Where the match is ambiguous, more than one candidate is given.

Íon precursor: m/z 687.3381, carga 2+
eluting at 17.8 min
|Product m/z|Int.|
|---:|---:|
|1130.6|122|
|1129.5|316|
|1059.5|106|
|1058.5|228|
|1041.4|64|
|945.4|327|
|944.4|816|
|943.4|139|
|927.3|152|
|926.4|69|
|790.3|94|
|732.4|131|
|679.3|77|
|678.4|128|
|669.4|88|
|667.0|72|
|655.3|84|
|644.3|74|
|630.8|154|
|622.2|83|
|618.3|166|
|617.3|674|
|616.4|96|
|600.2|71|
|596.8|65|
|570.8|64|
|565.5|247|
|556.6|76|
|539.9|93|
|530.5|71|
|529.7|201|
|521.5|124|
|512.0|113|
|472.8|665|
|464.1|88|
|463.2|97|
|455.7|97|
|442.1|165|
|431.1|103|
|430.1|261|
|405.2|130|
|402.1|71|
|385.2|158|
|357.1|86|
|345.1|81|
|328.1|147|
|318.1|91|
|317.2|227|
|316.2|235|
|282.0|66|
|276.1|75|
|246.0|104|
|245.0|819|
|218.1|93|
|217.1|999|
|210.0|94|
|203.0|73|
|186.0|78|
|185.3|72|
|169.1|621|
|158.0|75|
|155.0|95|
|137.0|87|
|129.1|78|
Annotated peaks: 155.0 -> y1 +K[Label:13C(6)15N(2)] | 405.2 -> y3 +NK[Label:13C(6)15N(2)] | 617.3 -> y5 +PD | 732.4 -> y6 +D | 944.4 -> y8 +PD | 472.8 -> y8 2+ | 1058.5 -> y9 +N | 529.7 -> y9 2+ | 1129.5 -> y10 +A | 565.5 -> y10 2+ | 630.8 -> y11 2+ +M | 245.0 -> b2 +LM | 316.2 -> b3 +A | 430.1 -> b4 +N | 600.2 -> y5-NH3 | 926.4 -> y8-H2O | 1041.4 -> y9-NH3 | 217.1 -> a2 | 402.1 -> a4 | 678.4 -> p-H2O 2+ | 431.1 -> b4 iso1 | 618.3 -> y5 iso1 | 945.4 -> y8 iso1 | 1059.5 -> y9 iso1 | 1130.6 -> y10 iso1
Best hit: LMANPDDPDNK[Label:13C(6)15N(2)]K[Label:13C(6)15N(2)], probability 99%
Mods: a heavy SILAC label on K11 and a heavy SILAC label on K12
Chemical formula: C44[13C]12H92N12[15N]4O21S
Calculated monoisotopic mass: 1372.6628 Da
Share of listed intensity explained: 63%
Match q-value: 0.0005
Species: Saccharomyces cerevisiae
Stretches of unproven order: P5-D6, P8-D9, N10-K11

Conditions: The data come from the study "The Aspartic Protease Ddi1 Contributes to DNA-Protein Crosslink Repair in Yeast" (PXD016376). The sample comes from Saccharomyces cerevisiae. Sample details: material: chromatin fraction. The enzyme used for digestion was trypsin. Recorded with HCD fragmentation (instrument: Orbitrap Fusion). The fragment scans are low resolution (about ±0.5 m/z).